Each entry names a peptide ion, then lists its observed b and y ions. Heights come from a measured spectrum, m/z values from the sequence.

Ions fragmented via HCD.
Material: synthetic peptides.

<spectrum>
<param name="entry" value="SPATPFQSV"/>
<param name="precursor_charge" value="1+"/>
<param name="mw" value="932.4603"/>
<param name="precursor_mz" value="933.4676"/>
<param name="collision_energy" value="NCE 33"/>
<mass_to_charge>118.0863 185.0921 205.1183 256.1292 333.1768 357.1768 454.2296 480.2453 577.2980 601.2980 678.3457 729.3566 816.3887 846.4356</mass_to_charge>
<rel>11 24 3 42 37 51 5 10 100 7 17 5 2 3</rel>
<ann>"y1" "b2" "y2" "b3" "y3" "b4" "b5" "y4" "y5" "b6" "y6" "b7" "b8" "y8"</ann>
</spectrum>

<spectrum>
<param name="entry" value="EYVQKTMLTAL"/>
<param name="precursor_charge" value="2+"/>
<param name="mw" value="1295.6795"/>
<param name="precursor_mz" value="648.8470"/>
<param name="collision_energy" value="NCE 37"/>
<mass_to_charge>132.1019 203.1390 293.1132 304.1867 392.1816 520.2402 584.3257 649.3589 749.3828 777.4539 880.4233</mass_to_charge>
<rel>100 65 72 10 10 7 12 28 14 11 12</rel>
<ann>"y1" "y2" "b2" "y3" "b3" "b4" "y10++" "y6" "b6" "y7" "b7"</ann>
</spectrum>

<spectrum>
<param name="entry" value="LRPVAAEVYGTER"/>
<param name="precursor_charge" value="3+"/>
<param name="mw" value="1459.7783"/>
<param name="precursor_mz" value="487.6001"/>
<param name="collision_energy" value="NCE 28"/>
<mass_to_charge>175.1190 269.1790 270.1924 304.6976 313.1506 362.6848 369.2189 405.2092 418.7531 462.2307 466.3136 500.2847 528.7955 537.3508 608.3879 625.2940 724.3624 737.4304 836.4988 853.4050 924.4421</mass_to_charge>
<rel>6 2 3 8 15 2 14 9 6 78 4 1 1 20 27 98 21 100 38 4 1</rel>
<ann>"y1" "b5++" "b2" "b6++" "y5++" "y6++" "b7++" "y3" "b8++" "y4" "b4" "b9++" "b10++" "b5" "b6" "y5" "y6" "b7" "b8" "y7" "y8"</ann>
</spectrum>

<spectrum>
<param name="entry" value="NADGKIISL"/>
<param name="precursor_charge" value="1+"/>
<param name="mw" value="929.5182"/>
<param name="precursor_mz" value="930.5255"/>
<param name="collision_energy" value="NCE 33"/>
<mass_to_charge>186.0873 219.1339 301.1143 358.1357 486.2307 573.3970 599.3148 630.4185 712.3988 745.4454 799.4308</mass_to_charge>
<rel>40 2 15 30 38 3 100 4 31 2 5</rel>
<ann>"b2" "y2" "b3" "b4" "b5" "y5" "b6" "y6" "b7" "y7" "b8"</ann>
</spectrum>

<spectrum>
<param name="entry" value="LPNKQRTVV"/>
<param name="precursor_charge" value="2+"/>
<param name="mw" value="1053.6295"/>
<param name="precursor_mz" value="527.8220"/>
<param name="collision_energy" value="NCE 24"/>
<mass_to_charge>211.1441 217.1547 325.1870 419.7483 422.7536 453.2820 469.2825 471.2800 474.3035 581.3406 602.3621 730.4570 844.4999 941.5527</mass_to_charge>
<rel>7 1 3 4 22 6 67 100 3 2 14 7 17 5</rel>
<ann>"b2" "y2" "b3" "b7++" "y7++" "b4" "b8++" "y8++" "y4" "b5" "y5" "y6" "y7" "y8"</ann>
</spectrum>

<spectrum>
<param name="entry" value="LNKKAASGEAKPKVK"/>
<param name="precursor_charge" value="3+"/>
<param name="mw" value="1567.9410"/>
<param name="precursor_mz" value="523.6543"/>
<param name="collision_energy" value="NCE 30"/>
<mass_to_charge>147.1128 228.1343 246.1812 335.7342 428.7662 471.3289 484.3242 485.7694 507.8008 543.3193 549.8170 599.4239 607.3668 662.3908 670.4610 671.4142 711.9250 728.4357 799.5036 856.5251 899.4945 970.5316</mass_to_charge>
<rel>28 23 13 26 6 67 8 11 13 55 21 11 100 19 20 81 55 43 13 10 20 11</rel>
<ann>"y1" "b2" "y2" "y6++" "y8++" "y4" "b4" "b10++" "y10++" "y11++" "b11++" "y5" "y12++" "b13++" "y6" "y13++" "b14++" "y14++" "y7" "y8" "b9" "b10"</ann>
</spectrum>